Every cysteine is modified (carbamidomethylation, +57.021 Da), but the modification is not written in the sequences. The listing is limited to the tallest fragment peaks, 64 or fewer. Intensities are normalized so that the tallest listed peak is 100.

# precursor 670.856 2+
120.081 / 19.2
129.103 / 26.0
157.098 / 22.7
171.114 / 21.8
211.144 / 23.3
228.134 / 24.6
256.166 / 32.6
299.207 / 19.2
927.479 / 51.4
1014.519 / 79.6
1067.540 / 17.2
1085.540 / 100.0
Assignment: VGVASGTTSYTVAK, probable, 90%
Theoretical neutral mass: 1339.6983 Da
Explained intensity: 90%
Annotation: a2 (129.103); b2 (157.098); internal VA (171.114); internal GVA (228.134); b3 (256.166); y3-H2O (299.207); y9 (927.479); y10 (1014.519); y11-H2O (1067.540); y11 (1085.540)

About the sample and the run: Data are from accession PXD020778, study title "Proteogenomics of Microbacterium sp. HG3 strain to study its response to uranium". This sample is of Microbacterium sp. origin. Experimental condition: strain: HG3. Digestion was done with trypsin. The mass spectrometer used for acquisition was Q Exactive HF.